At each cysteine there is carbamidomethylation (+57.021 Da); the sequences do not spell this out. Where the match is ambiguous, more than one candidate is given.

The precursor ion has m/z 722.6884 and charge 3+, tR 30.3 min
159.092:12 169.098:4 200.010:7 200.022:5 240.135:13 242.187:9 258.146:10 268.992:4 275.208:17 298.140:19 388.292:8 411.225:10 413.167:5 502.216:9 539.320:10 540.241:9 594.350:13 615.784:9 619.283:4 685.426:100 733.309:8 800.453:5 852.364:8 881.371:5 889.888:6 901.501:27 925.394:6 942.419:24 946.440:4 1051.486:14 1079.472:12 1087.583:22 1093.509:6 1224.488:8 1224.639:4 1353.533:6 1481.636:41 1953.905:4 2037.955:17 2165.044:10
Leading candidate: KEEDAGPTNHWTDPAELKK (confidence 99%)
PTMs: none | Formula: C94H144N26O33 | Mass error: +2.1 ppm | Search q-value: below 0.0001 | Protein match: Phosphoenolpyruvate carboxykinase [GTP] (pckG, A0A0B7H049) | Location: 82-100
Peak assignments: y6 = 685.426, b13 = 1481.636, y8 = 901.501, b9 = 942.419, y9 = 1087.583, internal PAE = 298.140, y18 = 2037.955, y2 = 275.208, a10 = 1051.486, b2-H2O = 240.135, W immonium = 159.092, b10 = 1079.472, b2 = 258.146, internal PAELK = 539.320, internal PAEL = 411.225, internal LK = 242.187, b10++ = 540.241, b4 = 502.216, y3 = 388.292, b9-NH3 = 925.394, b16++ = 889.888, b16-NH3++ = 881.371, y7 = 800.453, internal DPAE = 413.167, y10 = 1224.639, internal PA = 169.098

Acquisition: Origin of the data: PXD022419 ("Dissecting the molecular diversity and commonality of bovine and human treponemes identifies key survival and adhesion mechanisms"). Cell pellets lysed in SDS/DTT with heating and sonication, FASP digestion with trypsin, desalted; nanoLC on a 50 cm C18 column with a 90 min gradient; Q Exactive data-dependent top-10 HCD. Sample details: organism: Treponema phagedenis; material: cell pellet. Protein digestion was performed with trypsin. Instrument for these spectra: Q Exactive.